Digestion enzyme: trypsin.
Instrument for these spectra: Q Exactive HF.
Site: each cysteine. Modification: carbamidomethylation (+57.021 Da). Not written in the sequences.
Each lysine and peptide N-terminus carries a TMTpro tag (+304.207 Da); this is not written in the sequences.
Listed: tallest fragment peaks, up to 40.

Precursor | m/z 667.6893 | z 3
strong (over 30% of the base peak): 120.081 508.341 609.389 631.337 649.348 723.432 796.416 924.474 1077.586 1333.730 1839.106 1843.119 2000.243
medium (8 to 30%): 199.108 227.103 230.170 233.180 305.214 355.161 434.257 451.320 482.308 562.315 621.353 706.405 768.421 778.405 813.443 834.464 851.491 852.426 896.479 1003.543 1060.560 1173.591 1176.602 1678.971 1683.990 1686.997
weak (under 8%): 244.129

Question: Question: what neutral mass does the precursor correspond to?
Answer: Using (m/z − 1.00728) × 3, the mass is 2000.046 Da.

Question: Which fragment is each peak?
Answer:
F immonium 120.081
internal PE-28 199.108
internal PE 227.103
tag ion 305.214
internal QPE 355.161
b1 434.257
y1 451.320
y2 508.341
b2 562.315
y3 609.389
a3 621.353
b3-18 631.337
b3 649.348
y4-17 706.405
y4 723.432
a4 768.421
b4-18 778.405
b4 796.416
y5-17 834.464
y5 851.491
a5 896.479
b5 924.474
y7-17 1060.560
y7 1077.586

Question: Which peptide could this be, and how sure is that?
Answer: EQSFQPEQNTGK (0.99)

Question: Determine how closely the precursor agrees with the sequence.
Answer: Calculated m/z: 667.6893; error: 0.0 ppm.